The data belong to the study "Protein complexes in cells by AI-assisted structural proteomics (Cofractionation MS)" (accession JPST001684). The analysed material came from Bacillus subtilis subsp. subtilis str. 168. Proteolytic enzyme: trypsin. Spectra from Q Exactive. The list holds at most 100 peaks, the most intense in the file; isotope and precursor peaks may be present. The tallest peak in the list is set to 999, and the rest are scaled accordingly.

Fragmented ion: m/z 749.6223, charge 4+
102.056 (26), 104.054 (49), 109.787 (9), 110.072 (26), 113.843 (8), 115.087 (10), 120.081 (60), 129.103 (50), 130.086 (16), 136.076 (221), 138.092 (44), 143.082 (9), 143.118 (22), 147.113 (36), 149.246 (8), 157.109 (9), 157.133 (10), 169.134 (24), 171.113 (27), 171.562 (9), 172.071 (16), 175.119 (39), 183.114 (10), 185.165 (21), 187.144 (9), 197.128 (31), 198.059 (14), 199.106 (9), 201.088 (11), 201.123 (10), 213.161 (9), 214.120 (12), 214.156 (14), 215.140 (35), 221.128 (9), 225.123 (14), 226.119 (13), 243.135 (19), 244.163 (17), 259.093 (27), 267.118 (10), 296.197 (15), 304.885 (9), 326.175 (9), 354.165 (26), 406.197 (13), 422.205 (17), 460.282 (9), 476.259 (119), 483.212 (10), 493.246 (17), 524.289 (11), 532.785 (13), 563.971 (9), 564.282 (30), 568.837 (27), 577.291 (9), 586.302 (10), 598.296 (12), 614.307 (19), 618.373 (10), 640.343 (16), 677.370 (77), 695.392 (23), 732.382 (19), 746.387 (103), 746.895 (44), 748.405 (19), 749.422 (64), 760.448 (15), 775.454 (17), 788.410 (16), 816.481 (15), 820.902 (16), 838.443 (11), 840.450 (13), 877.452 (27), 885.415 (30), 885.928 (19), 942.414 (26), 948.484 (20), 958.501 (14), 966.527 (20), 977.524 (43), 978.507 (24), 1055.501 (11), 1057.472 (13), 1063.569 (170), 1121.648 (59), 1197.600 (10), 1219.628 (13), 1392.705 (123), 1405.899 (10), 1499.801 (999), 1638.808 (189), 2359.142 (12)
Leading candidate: RQAEELIHPGFNVM(+15.99)MYPTYIELAEK
Confidence in the match: 65%
Alternatives: RQAEELIHPGFNVMM(+15.99)YPTYIELAEK, probability 20%
Too few site-determining ions to place the modification firmly.
Protein match: Probable 4-aminobutyrate aminotransferase (gabT, P94427)
Protein positions: 74-98
Protein's organism: Bacillus subtilis
Annotated peaks (best match):
136.076 → imm Y
1638.808 → b(14)
1063.569 → y(9)
1392.705 → b(12)
746.387 → b(13)++
120.081 → imm F
129.103 → y(1)-H2O
104.054 → imm M
746.895 → b(13)++ isotope
977.524 → b(8)
147.113 → y(1)
885.415 → b(15)++
102.056 → imm E
110.072 → imm H
966.527 → y(8)
130.086 → y(1)-NH3
406.197 → internal-YIE
840.450 → b(7)
460.282 → y(4)